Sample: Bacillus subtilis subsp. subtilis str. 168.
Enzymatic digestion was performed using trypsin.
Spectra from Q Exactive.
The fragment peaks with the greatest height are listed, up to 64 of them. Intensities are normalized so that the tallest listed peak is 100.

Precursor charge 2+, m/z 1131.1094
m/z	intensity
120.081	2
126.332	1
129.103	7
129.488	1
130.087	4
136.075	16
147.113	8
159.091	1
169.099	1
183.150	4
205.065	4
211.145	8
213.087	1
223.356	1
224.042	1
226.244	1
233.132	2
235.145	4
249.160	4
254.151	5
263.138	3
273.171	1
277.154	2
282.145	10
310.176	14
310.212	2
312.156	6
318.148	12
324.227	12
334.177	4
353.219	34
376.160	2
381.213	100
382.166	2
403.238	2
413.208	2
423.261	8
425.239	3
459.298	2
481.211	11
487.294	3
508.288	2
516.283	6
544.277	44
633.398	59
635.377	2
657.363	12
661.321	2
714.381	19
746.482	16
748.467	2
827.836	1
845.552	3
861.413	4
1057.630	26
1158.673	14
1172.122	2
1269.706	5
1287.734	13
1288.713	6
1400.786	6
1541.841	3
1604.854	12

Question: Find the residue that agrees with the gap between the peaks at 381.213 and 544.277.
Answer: Gap: 163.064 | Match: tyrosine (Y) | Residue mass: 163.063

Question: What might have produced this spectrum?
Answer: [Gln->pyro-Glu]-QAVVYLGM[Oxidation]IETPDVLPLLYK
Confidence: very strong, 99%

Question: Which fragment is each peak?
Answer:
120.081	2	?
126.332	1	?
129.103	7	y1-H2O
129.488	1	?
130.087	4	y1-NH3
136.075	16	imm Y
147.113	8	y1
159.091	1	?
169.099	1	?
183.150	4	int(LP-CO)
205.065	4	int(GM[Oxidation])
211.145	8	int(LP)
213.087	1	int(PD)
223.356	1	?
224.042	1	?
226.244	1	?
233.132	2	?
235.145	4	int(VY-CO)
249.160	4	int(YL-CO)
254.151	5	a3
263.138	3	int(VY)
273.171	1	?
277.154	2	int(YL)
282.145	10	b3
310.176	14	y2
310.212	2	int(VLP)
312.156	6	int(PDV)
318.148	12	int(LGM[Oxidation])
324.227	12	int(LPL)
334.177	4	int(YLG)
353.219	34	a4
376.160	2	?
381.213	100	b4
382.166	2	?
403.238	2	?
413.208	2	?
423.261	8	y3
425.239	3	int(PDVL)
459.298	2	?
481.211	11	int(YLGM[Oxidation])
487.294	3	int(PLLY)
508.288	2	?
516.283	6	a5
544.277	44	b5
633.398	59	y5
635.377	2	int(PDVLPL)
657.363	12	b6
661.321	2	?
714.381	19	b7
746.482	16	y6
748.467	2	?
827.836	1	?
845.552	3	y7
861.413	4	b8
1057.630	26	y9
1158.673	14	y10
1172.122	2	?
1269.706	5	y11-H2O
1287.734	13	y11
1288.713	6	?
1400.786	6	?
1541.841	3	?
1604.854	12	y14

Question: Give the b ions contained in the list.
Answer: b3, b4, b5, b6, b7 and b8.

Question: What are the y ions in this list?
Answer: y1, y2, y3, y5, y6, y7, y9, y10, y11 and y14.

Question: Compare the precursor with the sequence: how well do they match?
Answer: Calc. m/z 1131.1105, error -1.0 ppm.

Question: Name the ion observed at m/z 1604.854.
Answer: m/z 1604.854 is y14: the last 14 residues (GMIETPDVLPLLYK), charge 1+.